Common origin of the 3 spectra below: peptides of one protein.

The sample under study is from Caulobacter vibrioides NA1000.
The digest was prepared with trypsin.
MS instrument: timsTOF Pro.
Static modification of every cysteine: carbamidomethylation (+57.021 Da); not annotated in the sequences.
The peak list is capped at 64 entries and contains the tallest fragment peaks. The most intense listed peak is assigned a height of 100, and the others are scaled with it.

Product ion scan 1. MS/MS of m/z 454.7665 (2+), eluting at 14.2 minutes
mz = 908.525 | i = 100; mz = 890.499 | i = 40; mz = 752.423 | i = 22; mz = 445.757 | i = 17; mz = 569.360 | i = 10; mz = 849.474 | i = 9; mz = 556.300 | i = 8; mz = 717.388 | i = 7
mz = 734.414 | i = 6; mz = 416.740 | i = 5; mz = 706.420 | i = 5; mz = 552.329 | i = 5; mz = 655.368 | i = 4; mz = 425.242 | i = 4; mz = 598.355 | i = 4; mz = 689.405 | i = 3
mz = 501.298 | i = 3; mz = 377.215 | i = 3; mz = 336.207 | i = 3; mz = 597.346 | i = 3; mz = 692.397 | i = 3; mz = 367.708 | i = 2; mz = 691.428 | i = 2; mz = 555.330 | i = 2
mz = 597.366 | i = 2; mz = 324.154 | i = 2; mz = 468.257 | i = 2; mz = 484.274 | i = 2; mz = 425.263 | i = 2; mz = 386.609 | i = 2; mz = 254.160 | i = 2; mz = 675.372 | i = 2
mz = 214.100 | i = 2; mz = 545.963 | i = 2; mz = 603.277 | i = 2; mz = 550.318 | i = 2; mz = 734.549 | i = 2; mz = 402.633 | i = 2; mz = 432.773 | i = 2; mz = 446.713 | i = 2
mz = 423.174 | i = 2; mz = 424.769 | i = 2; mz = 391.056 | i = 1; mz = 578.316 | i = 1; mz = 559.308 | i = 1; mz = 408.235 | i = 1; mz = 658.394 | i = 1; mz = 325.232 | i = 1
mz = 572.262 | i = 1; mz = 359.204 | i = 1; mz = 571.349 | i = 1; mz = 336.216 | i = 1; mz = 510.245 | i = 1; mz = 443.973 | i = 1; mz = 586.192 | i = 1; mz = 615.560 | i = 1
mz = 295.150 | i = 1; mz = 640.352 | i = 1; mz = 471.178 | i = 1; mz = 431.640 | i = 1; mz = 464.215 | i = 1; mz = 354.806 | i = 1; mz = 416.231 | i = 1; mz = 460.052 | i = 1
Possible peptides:
1) RPVMLHR: confident
Ion assignments:
mz = 908.525 | i = 100 | annotation = precursor; mz = 890.499 | i = 40 | annotation = ?; mz = 752.423 | i = 22 | annotation = y6; mz = 445.757 | i = 17 | annotation = precursor-H2O^2; mz = 569.360 | i = 10 | annotation = a5; mz = 849.474 | i = 9 | annotation = ?; mz = 556.300 | i = 8 | annotation = y4; mz = 717.388 | i = 7 | annotation = b6-NH3
mz = 734.414 | i = 6 | annotation = b6; mz = 416.740 | i = 5 | annotation = ?; mz = 706.420 | i = 5 | annotation = a6; mz = 552.329 | i = 5 | annotation = ?; mz = 655.368 | i = 4 | annotation = y5; mz = 425.242 | i = 4 | annotation = ?; mz = 598.355 | i = 4 | annotation = ?; mz = 689.405 | i = 3 | annotation = ?
mz = 501.298 | i = 3 | annotation = ?; mz = 377.215 | i = 3 | annotation = ?; mz = 336.207 | i = 3 | annotation = b3-NH3; mz = 597.346 | i = 3 | annotation = b5; mz = 692.397 | i = 3 | annotation = ?; mz = 367.708 | i = 2 | annotation = b6^2; mz = 691.428 | i = 2 | annotation = ?; mz = 555.330 | i = 2 | annotation = ?
mz = 597.366 | i = 2 | annotation = ?; mz = 324.154 | i = 2 | annotation = ?; mz = 468.257 | i = 2 | annotation = ?; mz = 484.274 | i = 2 | annotation = b4; mz = 425.263 | i = 2 | annotation = y3; mz = 386.609 | i = 2 | annotation = ?; mz = 254.160 | i = 2 | annotation = b2; mz = 675.372 | i = 2 | annotation = ?
mz = 214.100 | i = 2 | annotation = ?; mz = 545.963 | i = 2 | annotation = ?; mz = 603.277 | i = 2 | annotation = ?; mz = 550.318 | i = 2 | annotation = ?; mz = 734.549 | i = 2 | annotation = ?; mz = 402.633 | i = 2 | annotation = ?; mz = 432.773 | i = 2 | annotation = ?; mz = 446.713 | i = 2 | annotation = ?
mz = 423.174 | i = 2 | annotation = ?; mz = 424.769 | i = 2 | annotation = ?; mz = 391.056 | i = 1 | annotation = ?; mz = 578.316 | i = 1 | annotation = ?; mz = 559.308 | i = 1 | annotation = ?; mz = 408.235 | i = 1 | annotation = y3-NH3; mz = 658.394 | i = 1 | annotation = ?; mz = 325.232 | i = 1 | annotation = a3
mz = 572.262 | i = 1 | annotation = ?; mz = 359.204 | i = 1 | annotation = ?; mz = 571.349 | i = 1 | annotation = ?; mz = 336.216 | i = 1 | annotation = ?; mz = 510.245 | i = 1 | annotation = ?; mz = 443.973 | i = 1 | annotation = ?; mz = 586.192 | i = 1 | annotation = ?; mz = 615.560 | i = 1 | annotation = ?
mz = 295.150 | i = 1 | annotation = y2-NH3; mz = 640.352 | i = 1 | annotation = ?; mz = 471.178 | i = 1 | annotation = ?; mz = 431.640 | i = 1 | annotation = ?; mz = 464.215 | i = 1 | annotation = ?; mz = 354.806 | i = 1 | annotation = ?; mz = 416.231 | i = 1 | annotation = ?; mz = 460.052 | i = 1 | annotation = ?

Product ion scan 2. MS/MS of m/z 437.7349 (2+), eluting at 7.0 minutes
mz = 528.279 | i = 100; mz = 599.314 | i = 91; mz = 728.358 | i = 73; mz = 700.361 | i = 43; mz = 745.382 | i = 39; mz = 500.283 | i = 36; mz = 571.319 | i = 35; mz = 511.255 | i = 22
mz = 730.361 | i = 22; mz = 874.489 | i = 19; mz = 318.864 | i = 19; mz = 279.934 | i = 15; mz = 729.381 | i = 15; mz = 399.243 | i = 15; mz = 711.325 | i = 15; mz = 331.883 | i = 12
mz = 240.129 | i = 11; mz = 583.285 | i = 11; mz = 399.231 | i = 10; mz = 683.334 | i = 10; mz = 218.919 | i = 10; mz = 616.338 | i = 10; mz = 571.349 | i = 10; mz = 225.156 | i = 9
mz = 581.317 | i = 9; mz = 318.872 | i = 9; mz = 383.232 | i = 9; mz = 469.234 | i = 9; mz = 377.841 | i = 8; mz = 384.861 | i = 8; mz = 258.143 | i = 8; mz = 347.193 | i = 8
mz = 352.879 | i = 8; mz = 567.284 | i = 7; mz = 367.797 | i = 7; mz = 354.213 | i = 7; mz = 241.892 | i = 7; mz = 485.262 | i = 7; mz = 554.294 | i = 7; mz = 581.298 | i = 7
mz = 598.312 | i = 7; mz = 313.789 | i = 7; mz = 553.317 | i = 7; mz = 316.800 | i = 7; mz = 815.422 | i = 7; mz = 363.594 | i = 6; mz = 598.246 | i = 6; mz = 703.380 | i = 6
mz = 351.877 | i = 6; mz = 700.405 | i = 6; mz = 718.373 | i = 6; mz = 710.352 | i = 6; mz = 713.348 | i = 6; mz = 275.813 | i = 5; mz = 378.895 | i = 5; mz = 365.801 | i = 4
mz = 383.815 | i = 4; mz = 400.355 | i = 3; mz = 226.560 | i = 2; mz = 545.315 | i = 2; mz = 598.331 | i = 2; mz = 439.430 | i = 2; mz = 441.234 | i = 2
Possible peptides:
1) RIEEAEK: probable
Ion assignments:
mz = 528.279 | i = 100 | annotation = b4; mz = 599.314 | i = 91 | annotation = b5; mz = 728.358 | i = 73 | annotation = b6; mz = 700.361 | i = 43 | annotation = a6; mz = 745.382 | i = 39 | annotation = ?; mz = 500.283 | i = 36 | annotation = a4; mz = 571.319 | i = 35 | annotation = a5; mz = 511.255 | i = 22 | annotation = b4-NH3
mz = 730.361 | i = 22 | annotation = ?; mz = 874.489 | i = 19 | annotation = ?; mz = 318.864 | i = 19 | annotation = ?; mz = 279.934 | i = 15 | annotation = ?; mz = 729.381 | i = 15 | annotation = ?; mz = 399.243 | i = 15 | annotation = ?; mz = 711.325 | i = 15 | annotation = b6-NH3; mz = 331.883 | i = 12 | annotation = ?
mz = 240.129 | i = 11 | annotation = ?; mz = 583.285 | i = 11 | annotation = ?; mz = 399.231 | i = 10 | annotation = b3; mz = 683.334 | i = 10 | annotation = ?; mz = 218.919 | i = 10 | annotation = ?; mz = 616.338 | i = 10 | annotation = ?; mz = 571.349 | i = 10 | annotation = ?; mz = 225.156 | i = 9 | annotation = ?
mz = 581.317 | i = 9 | annotation = ?; mz = 318.872 | i = 9 | annotation = ?; mz = 383.232 | i = 9 | annotation = ?; mz = 469.234 | i = 9 | annotation = ?; mz = 377.841 | i = 8 | annotation = ?; mz = 384.861 | i = 8 | annotation = ?; mz = 258.143 | i = 8 | annotation = y2-H2O; mz = 347.193 | i = 8 | annotation = y3
mz = 352.879 | i = 8 | annotation = ?; mz = 567.284 | i = 7 | annotation = ?; mz = 367.797 | i = 7 | annotation = ?; mz = 354.213 | i = 7 | annotation = ?; mz = 241.892 | i = 7 | annotation = ?; mz = 485.262 | i = 7 | annotation = ?; mz = 554.294 | i = 7 | annotation = ?; mz = 581.298 | i = 7 | annotation = ?
mz = 598.312 | i = 7 | annotation = ?; mz = 313.789 | i = 7 | annotation = ?; mz = 553.317 | i = 7 | annotation = ?; mz = 316.800 | i = 7 | annotation = ?; mz = 815.422 | i = 7 | annotation = ?; mz = 363.594 | i = 6 | annotation = ?; mz = 598.246 | i = 6 | annotation = ?; mz = 703.380 | i = 6 | annotation = ?
mz = 351.877 | i = 6 | annotation = ?; mz = 700.405 | i = 6 | annotation = ?; mz = 718.373 | i = 6 | annotation = ?; mz = 710.352 | i = 6 | annotation = b6-H2O; mz = 713.348 | i = 6 | annotation = ?; mz = 275.813 | i = 5 | annotation = ?; mz = 378.895 | i = 5 | annotation = ?; mz = 365.801 | i = 4 | annotation = ?
mz = 383.815 | i = 4 | annotation = ?; mz = 400.355 | i = 3 | annotation = ?; mz = 226.560 | i = 2 | annotation = ?; mz = 545.315 | i = 2 | annotation = ?; mz = 598.331 | i = 2 | annotation = ?; mz = 439.430 | i = 2 | annotation = ?; mz = 441.234 | i = 2 | annotation = ?

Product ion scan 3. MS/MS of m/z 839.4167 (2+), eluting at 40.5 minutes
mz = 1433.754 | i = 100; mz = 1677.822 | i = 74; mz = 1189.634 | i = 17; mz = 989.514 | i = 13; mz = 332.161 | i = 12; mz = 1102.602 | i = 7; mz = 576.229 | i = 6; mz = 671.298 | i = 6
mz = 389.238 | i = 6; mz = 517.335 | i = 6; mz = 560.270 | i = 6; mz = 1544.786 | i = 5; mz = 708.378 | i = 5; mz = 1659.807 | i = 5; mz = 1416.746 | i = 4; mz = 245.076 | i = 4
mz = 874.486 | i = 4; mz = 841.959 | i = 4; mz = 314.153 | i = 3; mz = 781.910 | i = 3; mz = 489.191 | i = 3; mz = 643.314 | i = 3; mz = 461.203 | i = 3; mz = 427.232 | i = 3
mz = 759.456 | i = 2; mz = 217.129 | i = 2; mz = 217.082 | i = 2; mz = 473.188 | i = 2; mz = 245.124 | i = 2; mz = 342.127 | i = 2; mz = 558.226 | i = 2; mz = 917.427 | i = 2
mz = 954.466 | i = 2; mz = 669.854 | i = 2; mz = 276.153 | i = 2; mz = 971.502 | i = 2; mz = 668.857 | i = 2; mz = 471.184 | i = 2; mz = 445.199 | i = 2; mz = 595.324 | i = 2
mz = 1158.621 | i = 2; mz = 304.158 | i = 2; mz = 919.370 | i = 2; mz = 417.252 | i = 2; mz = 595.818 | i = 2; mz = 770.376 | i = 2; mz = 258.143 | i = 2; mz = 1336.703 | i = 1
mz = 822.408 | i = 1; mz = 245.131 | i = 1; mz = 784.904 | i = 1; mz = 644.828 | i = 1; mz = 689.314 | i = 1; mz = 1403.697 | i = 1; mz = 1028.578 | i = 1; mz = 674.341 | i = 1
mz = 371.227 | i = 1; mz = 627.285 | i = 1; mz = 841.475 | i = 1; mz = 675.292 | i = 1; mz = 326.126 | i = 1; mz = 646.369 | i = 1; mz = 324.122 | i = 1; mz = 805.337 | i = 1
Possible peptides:
1) DEPFSLDDLEKIEK: confident
Ion assignments:
mz = 1433.754 | i = 100 | annotation = y12; mz = 1677.822 | i = 74 | annotation = precursor; mz = 1189.634 | i = 17 | annotation = y10; mz = 989.514 | i = 13 | annotation = y8; mz = 332.161 | i = 12 | annotation = int(PFS); mz = 1102.602 | i = 7 | annotation = y9; mz = 576.229 | i = 6 | annotation = b5; mz = 671.298 | i = 6 | annotation = b6-H2O
mz = 389.238 | i = 6 | annotation = y3; mz = 517.335 | i = 6 | annotation = y4; mz = 560.270 | i = 6 | annotation = int(PFSLD); mz = 1544.786 | i = 5 | annotation = y13-H2O; mz = 708.378 | i = 5 | annotation = y12-H2O^2; mz = 1659.807 | i = 5 | annotation = ?; mz = 1416.746 | i = 4 | annotation = y12-NH3; mz = 245.076 | i = 4 | annotation = b2
mz = 874.486 | i = 4 | annotation = y7; mz = 841.959 | i = 4 | annotation = ?; mz = 314.153 | i = 3 | annotation = ?; mz = 781.910 | i = 3 | annotation = y13^2; mz = 489.191 | i = 3 | annotation = b4; mz = 643.314 | i = 3 | annotation = ?; mz = 461.203 | i = 3 | annotation = a4; mz = 427.232 | i = 3 | annotation = ?
mz = 759.456 | i = 2 | annotation = y6; mz = 217.129 | i = 2 | annotation = ?; mz = 217.082 | i = 2 | annotation = a2; mz = 473.188 | i = 2 | annotation = int(DDLE); mz = 245.124 | i = 2 | annotation = ?; mz = 342.127 | i = 2 | annotation = b3; mz = 558.226 | i = 2 | annotation = b5-H2O; mz = 917.427 | i = 2 | annotation = ?
mz = 954.466 | i = 2 | annotation = ?; mz = 669.854 | i = 2 | annotation = ?; mz = 276.153 | i = 2 | annotation = y2; mz = 971.502 | i = 2 | annotation = y8-H2O; mz = 668.857 | i = 2 | annotation = y11^2; mz = 471.184 | i = 2 | annotation = b4-H2O; mz = 445.199 | i = 2 | annotation = ?; mz = 595.324 | i = 2 | annotation = y10^2
mz = 1158.621 | i = 2 | annotation = ?; mz = 304.158 | i = 2 | annotation = ?; mz = 919.370 | i = 2 | annotation = b8; mz = 417.252 | i = 2 | annotation = ?; mz = 595.818 | i = 2 | annotation = ?; mz = 770.376 | i = 2 | annotation = ?; mz = 258.143 | i = 2 | annotation = y2-H2O; mz = 1336.703 | i = 1 | annotation = y11
mz = 822.408 | i = 1 | annotation = ?; mz = 245.131 | i = 1 | annotation = ?; mz = 784.904 | i = 1 | annotation = ?; mz = 644.828 | i = 1 | annotation = ?; mz = 689.314 | i = 1 | annotation = b6; mz = 1403.697 | i = 1 | annotation = ?; mz = 1028.578 | i = 1 | annotation = ?; mz = 674.341 | i = 1 | annotation = ?
mz = 371.227 | i = 1 | annotation = y3-H2O; mz = 627.285 | i = 1 | annotation = ?; mz = 841.475 | i = 1 | annotation = ?; mz = 675.292 | i = 1 | annotation = ?; mz = 326.126 | i = 1 | annotation = ?; mz = 646.369 | i = 1 | annotation = y5; mz = 324.122 | i = 1 | annotation = b3-H2O; mz = 805.337 | i = 1 | annotation = ?

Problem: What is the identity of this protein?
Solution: Threonine--tRNA ligase (thrS, B8GZS7).

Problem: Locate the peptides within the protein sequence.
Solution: DEPFSLDDLEKIEK (114-127), RIEEAEK (240-246), RPVMLHR (512-518).

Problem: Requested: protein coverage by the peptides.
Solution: Sequence coverage: 28/655 residues, 4%.